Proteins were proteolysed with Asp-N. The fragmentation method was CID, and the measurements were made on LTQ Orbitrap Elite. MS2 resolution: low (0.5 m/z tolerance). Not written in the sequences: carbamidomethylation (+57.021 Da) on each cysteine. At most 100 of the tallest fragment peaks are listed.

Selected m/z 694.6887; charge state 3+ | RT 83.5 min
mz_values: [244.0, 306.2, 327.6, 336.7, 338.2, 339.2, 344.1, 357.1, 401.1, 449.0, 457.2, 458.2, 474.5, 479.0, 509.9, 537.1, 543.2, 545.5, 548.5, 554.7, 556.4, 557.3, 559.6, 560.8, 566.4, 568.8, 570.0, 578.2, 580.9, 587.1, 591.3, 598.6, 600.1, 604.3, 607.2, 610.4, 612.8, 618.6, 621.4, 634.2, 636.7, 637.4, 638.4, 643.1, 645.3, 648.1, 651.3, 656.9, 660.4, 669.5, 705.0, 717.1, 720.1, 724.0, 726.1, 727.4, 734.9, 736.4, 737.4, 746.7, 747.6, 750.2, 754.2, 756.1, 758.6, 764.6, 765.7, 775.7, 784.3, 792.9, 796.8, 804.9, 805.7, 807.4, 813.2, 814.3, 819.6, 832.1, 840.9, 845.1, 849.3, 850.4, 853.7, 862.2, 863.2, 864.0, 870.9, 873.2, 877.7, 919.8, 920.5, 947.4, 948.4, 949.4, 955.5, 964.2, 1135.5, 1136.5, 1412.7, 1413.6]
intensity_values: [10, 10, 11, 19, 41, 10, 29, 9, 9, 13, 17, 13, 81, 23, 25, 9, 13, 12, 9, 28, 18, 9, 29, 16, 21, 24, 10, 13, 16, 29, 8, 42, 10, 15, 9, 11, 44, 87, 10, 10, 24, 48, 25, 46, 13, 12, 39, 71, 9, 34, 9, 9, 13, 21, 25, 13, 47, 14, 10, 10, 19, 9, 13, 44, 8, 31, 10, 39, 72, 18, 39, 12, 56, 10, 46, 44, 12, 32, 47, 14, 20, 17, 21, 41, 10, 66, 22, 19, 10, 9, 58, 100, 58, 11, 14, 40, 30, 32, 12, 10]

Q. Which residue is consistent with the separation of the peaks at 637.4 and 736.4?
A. gap=99.0; residue=valine (V); residue mass=99.1

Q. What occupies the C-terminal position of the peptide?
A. It is arginine (R).

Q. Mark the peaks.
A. b2 at 244.0, y2 at 338.2, b3 at 357.1, y8++ or y12-H2O+++ at 474.5, b9-H2O++ at 509.9, y4 at 566.4, y5 at 637.4, y12++ at 720.1, y6 at 736.4, y13++ at 784.3, b7 at 807.4, y14++ at 813.2, b16++ at 873.2, y8 at 947.4, y8 isotope at 948.4, b10 at 1135.5

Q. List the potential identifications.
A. DQLTGEYKTVPNVAIDYR, 99%